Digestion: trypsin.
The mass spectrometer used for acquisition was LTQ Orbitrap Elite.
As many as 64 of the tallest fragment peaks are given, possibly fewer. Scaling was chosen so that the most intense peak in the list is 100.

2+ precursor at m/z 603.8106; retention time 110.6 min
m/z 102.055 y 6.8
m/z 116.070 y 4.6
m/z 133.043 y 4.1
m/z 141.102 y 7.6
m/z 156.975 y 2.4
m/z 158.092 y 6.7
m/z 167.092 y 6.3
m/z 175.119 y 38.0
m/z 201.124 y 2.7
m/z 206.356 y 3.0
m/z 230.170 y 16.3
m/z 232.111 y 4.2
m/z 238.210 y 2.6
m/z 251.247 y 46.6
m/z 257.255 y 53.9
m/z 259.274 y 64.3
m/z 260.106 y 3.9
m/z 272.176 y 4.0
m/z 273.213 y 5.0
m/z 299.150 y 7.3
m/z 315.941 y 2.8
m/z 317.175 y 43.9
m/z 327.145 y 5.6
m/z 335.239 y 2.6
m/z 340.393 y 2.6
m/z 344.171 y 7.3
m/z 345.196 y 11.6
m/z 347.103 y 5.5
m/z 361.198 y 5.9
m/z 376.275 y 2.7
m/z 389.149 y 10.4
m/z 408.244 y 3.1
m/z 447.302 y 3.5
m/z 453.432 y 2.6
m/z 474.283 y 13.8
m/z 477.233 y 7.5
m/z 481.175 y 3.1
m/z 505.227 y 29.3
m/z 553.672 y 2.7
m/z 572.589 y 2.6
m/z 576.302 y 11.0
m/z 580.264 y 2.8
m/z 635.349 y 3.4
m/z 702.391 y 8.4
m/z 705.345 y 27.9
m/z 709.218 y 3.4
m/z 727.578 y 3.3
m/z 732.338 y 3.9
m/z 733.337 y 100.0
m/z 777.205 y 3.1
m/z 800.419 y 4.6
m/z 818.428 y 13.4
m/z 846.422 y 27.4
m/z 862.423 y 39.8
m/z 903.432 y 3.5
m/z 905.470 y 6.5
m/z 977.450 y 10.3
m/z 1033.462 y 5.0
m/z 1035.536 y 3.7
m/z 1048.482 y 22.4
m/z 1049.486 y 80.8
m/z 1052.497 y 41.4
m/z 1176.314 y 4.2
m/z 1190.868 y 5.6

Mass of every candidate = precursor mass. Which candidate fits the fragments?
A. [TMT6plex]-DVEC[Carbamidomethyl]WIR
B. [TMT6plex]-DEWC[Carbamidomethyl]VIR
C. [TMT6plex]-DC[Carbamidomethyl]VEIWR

[TMT6plex]-DC[Carbamidomethyl]VEIWR, candidate C. Matched fragment ions of the b and y series: 5 for A, 3 for B and 9 for C.

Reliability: 95%
Ion assignments:
175.119: y1 +R
361.198: y2 +W
474.283: y3 +I
702.391: y5 +VE
862.423: y6 +C[Carbamidomethyl]
345.196: b1 +[TMT6plex]-D
505.227: b2 +C[Carbamidomethyl]
733.337: b4 +VE
846.422: b5 +I
158.092: y1-NH3
344.171: y2-NH3
477.233: a2
576.302: a3
705.345: a4
818.428: a5
389.149: internal C[Carbamidomethyl]VE
102.055: imm. E
133.043: imm. C(cam)
230.170: intact tag